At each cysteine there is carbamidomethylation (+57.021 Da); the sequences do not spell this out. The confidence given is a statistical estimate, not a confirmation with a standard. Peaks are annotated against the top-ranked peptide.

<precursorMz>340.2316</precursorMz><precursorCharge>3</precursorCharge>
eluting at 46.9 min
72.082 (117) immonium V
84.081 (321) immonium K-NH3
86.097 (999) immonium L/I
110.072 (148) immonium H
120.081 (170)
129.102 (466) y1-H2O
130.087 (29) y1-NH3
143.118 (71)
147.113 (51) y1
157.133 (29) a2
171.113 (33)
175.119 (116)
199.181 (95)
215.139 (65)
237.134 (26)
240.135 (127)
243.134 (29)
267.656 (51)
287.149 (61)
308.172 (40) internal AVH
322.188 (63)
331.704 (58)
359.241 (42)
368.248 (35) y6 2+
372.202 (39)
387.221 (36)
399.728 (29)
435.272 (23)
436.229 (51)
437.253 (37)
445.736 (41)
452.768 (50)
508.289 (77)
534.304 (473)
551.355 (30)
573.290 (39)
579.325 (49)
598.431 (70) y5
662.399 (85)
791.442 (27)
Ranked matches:
- LAVHPLLKK [good]
Modified residues: none; Monoisotopic mass: 1017.6699 Da; Error: +3.0 ppm; Matched intensity: 52%; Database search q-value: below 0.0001; Protein: Serum response factor-binding protein 1 (SRFBP1, Q8NEF9); Protein positions: 103-111; Precursor neutral mass: 1017.673 Da; Order taken from the database: L1-V3, P5-K8

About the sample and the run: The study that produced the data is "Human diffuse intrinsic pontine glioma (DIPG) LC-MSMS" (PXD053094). Taxon: Homo sapiens. Conditions of this sample: material: anti-Flag immunoprecipitate from whole-cell lysate; extract: Flag affinity pull-down, SDS-PAGE gel bands. The digestion used trypsin. Setup: Q Exactive HF, HCD.